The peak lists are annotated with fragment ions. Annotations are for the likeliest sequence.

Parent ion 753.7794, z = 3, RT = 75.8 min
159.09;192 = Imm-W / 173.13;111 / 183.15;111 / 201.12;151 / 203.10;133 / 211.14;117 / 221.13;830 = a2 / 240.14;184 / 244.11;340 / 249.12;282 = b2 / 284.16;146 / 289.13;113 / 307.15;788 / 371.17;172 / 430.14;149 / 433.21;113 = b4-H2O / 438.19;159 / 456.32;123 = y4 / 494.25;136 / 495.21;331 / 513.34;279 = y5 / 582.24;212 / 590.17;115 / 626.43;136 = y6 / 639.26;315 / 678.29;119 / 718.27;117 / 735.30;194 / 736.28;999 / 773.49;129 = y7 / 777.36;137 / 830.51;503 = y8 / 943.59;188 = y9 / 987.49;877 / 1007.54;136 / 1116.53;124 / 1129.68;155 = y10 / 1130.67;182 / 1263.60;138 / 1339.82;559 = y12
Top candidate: TFTTVIEKPIWLGFLGPVIK (fairly high, 90%)
Molecular formula: C112H175N23O26; Calculated monoisotopic mass: 2258.3079 Da; Bonds covered: 9 of 19; Protein: Ceruloplasmin (LOC113918504, A0A6J2CL08); Location: 78-97; Precursor neutral mass: 2258.316 Da; Stretches of unproven order: T1-F2, T3-K8, P9-I10, P17-K20
Likely co-fragmented peptide: GWFEPLVEDMQR/2 at m/z 753.86, with b2 244.11, y5 678.29, y6 777.36, y8 987.49, y10 1263.60

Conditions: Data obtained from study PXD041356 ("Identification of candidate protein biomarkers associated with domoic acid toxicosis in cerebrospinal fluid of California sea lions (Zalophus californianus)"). Biological source: Zalophus californianus. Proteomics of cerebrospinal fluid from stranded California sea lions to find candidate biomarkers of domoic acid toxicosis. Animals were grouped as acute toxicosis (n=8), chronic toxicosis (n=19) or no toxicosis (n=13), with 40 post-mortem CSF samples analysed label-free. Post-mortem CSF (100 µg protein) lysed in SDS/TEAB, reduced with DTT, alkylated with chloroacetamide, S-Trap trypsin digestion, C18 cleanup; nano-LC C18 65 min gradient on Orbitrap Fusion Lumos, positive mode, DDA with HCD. The sample: material: cerebrospinal fluid; setting: stranded animals in rehabilitation, collected post-mortem. Enzyme: trypsin. Tandem mass spectra were obtained on Orbitrap Fusion Lumos.